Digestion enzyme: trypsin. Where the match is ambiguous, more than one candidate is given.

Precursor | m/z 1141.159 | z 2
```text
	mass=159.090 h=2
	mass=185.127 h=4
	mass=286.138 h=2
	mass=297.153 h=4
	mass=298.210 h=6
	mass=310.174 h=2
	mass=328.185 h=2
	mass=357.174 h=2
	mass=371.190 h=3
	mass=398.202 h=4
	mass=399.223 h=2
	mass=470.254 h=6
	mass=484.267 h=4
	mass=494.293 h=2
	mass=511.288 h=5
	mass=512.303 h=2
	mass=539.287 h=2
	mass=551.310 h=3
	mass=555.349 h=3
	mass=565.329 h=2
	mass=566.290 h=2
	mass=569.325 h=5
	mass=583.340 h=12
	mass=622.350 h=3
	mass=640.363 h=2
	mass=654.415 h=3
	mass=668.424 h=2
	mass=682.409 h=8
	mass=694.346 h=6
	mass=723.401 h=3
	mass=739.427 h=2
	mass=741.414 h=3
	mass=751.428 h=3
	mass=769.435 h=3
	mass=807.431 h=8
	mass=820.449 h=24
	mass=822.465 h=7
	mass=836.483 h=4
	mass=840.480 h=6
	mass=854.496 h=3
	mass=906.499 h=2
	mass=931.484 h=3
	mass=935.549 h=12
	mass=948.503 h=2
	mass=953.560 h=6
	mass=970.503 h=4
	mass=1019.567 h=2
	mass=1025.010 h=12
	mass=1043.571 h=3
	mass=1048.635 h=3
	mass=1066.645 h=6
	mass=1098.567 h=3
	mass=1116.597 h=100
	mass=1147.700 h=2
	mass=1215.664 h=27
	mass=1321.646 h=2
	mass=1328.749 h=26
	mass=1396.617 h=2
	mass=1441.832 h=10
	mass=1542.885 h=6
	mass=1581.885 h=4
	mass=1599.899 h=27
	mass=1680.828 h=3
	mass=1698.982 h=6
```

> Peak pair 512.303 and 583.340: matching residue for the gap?
A residue mass of 71.037, that of alanine (A), matches the observed gap of 71.037.

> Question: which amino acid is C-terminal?
Lysine, symbol K.

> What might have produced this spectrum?
ALLVDAVGTLLVPAQPTAQIYK
P(correct): 0.99
Runners-up: none close

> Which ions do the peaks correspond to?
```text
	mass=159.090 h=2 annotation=none
	mass=185.127 h=4 annotation=b2
	mass=286.138 h=2 annotation=internal VDA
	mass=297.153 h=4 annotation=internal PAQ
	mass=298.210 h=6 annotation=b3
	mass=310.174 h=2 annotation=y2
	mass=328.185 h=2 annotation=internal LVD
	mass=357.174 h=2 annotation=none
	mass=371.190 h=3 annotation=none
	mass=398.202 h=4 annotation=internal AQPT
	mass=399.223 h=2 annotation=internal LVDA
	mass=470.254 h=6 annotation=none
	mass=484.267 h=4 annotation=none
	mass=494.293 h=2 annotation=b5-H2O
	mass=511.288 h=5 annotation=none
	mass=512.303 h=2 annotation=b5
	mass=539.287 h=2 annotation=none
	mass=551.310 h=3 annotation=y4
	mass=555.349 h=3 annotation=a6
	mass=565.329 h=2 annotation=b6-H2O
	mass=566.290 h=2 annotation=internal PAQPTA
	mass=569.325 h=5 annotation=none
	mass=583.340 h=12 annotation=b6
	mass=622.350 h=3 annotation=y5
	mass=640.363 h=2 annotation=none
	mass=654.415 h=3 annotation=a7
	mass=668.424 h=2 annotation=none
	mass=682.409 h=8 annotation=b7
	mass=694.346 h=6 annotation=none
	mass=723.401 h=3 annotation=y6
	mass=739.427 h=2 annotation=b8
	mass=741.414 h=3 annotation=none
	mass=751.428 h=3 annotation=none
	mass=769.435 h=3 annotation=none
	mass=807.431 h=8 annotation=none
	mass=820.449 h=24 annotation=y7
	mass=822.465 h=7 annotation=b9-H2O
	mass=836.483 h=4 annotation=none
	mass=840.480 h=6 annotation=b9
	mass=854.496 h=3 annotation=none
	mass=906.499 h=2 annotation=none
	mass=931.484 h=3 annotation=y8-NH3
	mass=935.549 h=12 annotation=b10-H2O
	mass=948.503 h=2 annotation=y8
	mass=953.560 h=6 annotation=b10
	mass=970.503 h=4 annotation=none
	mass=1019.567 h=2 annotation=none
	mass=1025.010 h=12 annotation=none
	mass=1043.571 h=3 annotation=none
	mass=1048.635 h=3 annotation=b11-H2O
	mass=1066.645 h=6 annotation=b11
	mass=1098.567 h=3 annotation=none
	mass=1116.597 h=100 annotation=y10
	mass=1147.700 h=2 annotation=b12-H2O
	mass=1215.664 h=27 annotation=y11
	mass=1321.646 h=2 annotation=none
	mass=1328.749 h=26 annotation=y12
	mass=1396.617 h=2 annotation=none
	mass=1441.832 h=10 annotation=y13
	mass=1542.885 h=6 annotation=y14
	mass=1581.885 h=4 annotation=y15-H2O
	mass=1599.899 h=27 annotation=y15
	mass=1680.828 h=3 annotation=none
	mass=1698.982 h=6 annotation=y16
```

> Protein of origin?
Haloacid dehalogenase-like hydrolase (HAD) superfamily protein (At2g41250, Q9ZVB6), residues 79 to 100 (other genes whose proteins hold it: 1).

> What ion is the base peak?
m/z 1116.597 corresponds to y10, i.e. the last 10 residues (PAQPTAQIYK), charge 1+.

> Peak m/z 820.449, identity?
The identity of the m/z 820.449 peak is y7: the last 7 residues (PTAQIYK), charge 1+.

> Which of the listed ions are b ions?
b2, b3, b5, b6, b7, b8, b9, b10 and b11.